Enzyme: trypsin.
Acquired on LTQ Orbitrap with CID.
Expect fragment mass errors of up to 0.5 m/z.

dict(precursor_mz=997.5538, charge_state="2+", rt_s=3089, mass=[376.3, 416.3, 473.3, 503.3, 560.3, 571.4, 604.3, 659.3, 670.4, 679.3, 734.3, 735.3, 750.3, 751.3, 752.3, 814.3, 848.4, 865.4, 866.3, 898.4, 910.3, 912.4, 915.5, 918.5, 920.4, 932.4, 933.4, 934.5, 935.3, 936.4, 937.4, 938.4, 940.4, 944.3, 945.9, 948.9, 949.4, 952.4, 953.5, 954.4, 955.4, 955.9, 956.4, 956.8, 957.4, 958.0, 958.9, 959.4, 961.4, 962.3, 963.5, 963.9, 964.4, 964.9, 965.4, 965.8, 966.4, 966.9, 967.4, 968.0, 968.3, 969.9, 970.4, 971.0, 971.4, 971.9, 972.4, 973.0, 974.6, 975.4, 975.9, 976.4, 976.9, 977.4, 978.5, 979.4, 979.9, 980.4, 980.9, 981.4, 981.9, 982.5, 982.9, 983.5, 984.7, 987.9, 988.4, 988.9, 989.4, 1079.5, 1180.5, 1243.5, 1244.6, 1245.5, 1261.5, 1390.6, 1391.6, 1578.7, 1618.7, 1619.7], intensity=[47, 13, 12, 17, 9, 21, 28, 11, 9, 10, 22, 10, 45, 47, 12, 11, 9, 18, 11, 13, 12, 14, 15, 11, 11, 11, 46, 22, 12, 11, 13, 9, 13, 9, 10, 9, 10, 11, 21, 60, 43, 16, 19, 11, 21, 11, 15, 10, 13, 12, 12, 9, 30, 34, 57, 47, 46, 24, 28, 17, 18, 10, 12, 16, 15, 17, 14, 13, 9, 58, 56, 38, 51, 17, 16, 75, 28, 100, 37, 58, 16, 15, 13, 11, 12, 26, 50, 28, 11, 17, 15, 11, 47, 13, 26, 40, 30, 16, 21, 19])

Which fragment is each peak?
y(1) +K[TMT6plex]	376.3
y(4) +TSD	679.3
y(5) +A	750.3
y(6) +D	865.4
y(8) +TL	1079.5
y(9) +T	1180.5
y(11) +PL	1390.6
y(13) +ST	1578.7
b(2) +[TMT6plex]-SV	416.3
b(3) +S	503.3
b(4) +T	604.3
b(6) +PL	814.3
b(7) +T	915.5
b(10) +TLD	1244.6
b(14)	1618.7
y(6)-17	848.4
y(7)-17	961.4
prec-18^2+	988.4
y(6) iso1	866.3
b(10) iso1	1245.5
y(11) iso1	1391.6
b(14) iso1	1619.7

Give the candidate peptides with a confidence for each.
[TMT6plex]-SVSTPLTTLDATSDK[TMT6plex]
P(correct): 99%

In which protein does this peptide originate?
Glutamine and serine-rich protein 1 (QSER1, Q2KHR3), residues 1245 to 1259.

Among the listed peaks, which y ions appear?
y1, y4, y5, y6, y8, y9, y11 and y13.

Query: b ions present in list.
b2, b3, b4, b6, b7, b10 and b14.